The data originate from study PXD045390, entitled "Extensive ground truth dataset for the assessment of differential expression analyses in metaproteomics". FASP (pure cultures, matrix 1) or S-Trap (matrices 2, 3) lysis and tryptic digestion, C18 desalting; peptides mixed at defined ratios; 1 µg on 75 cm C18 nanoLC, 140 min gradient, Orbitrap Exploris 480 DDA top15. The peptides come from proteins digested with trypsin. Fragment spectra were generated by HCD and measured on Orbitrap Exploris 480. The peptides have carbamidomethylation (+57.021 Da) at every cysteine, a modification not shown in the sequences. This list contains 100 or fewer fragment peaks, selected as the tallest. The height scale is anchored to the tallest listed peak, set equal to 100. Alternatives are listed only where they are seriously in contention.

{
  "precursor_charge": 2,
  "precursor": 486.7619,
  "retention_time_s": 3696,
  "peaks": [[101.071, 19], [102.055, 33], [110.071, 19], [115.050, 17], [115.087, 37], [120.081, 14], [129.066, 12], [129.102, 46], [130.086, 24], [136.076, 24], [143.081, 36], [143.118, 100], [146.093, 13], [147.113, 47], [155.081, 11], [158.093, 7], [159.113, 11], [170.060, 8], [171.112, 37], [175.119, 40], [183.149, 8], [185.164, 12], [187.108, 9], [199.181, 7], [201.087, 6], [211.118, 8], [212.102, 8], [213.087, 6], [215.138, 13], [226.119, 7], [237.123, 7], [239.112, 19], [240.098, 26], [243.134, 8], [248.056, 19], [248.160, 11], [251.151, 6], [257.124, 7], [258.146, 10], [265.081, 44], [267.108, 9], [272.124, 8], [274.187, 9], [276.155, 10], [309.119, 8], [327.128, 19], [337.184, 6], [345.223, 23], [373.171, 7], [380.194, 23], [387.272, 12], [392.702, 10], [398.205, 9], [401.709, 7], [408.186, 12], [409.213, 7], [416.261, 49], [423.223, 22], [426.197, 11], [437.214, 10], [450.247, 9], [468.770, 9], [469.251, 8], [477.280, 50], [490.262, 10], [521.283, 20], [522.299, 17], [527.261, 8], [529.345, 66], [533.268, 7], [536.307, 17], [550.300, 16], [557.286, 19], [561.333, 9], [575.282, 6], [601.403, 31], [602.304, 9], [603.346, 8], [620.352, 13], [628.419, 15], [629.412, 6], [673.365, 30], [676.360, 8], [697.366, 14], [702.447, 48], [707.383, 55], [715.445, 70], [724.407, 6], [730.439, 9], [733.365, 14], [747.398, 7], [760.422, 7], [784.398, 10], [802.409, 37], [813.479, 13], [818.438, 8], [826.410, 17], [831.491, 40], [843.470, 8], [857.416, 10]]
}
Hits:
- GLEHLFEK (prob. 99%)
PTMs: none | Matched intensity: 31% | Observed mass: 971.509 Da
Ions assigned:
| m/z | ion |
|---|---|
| 147.113 | y1 |
| 276.155 | y2 |
| 423.223 | y3 |
| 536.307 | y4 |
| 673.365 | y5 |
| 337.184 | y5^2 |
| 802.409 | y6 |
| 401.709 | y6^2 |
| 171.112 | b2 |
| 437.214 | b4 |
| 550.300 | b5 |
| 697.366 | b6 |
| 826.410 | b7 |
| 129.102 | y1-H2O |
| 130.086 | y1-NH3 |
| 258.146 | y2-H2O |
| 784.398 | y6-H2O |
| 392.702 | y6-H2O^2 |
| 143.118 | a2 |
| 380.194 | internal-LEH |
| 527.261 | internal-EHLF |
| 102.055 | imm(E) |
| 110.071 | imm(H) |
| 120.081 | imm(F) |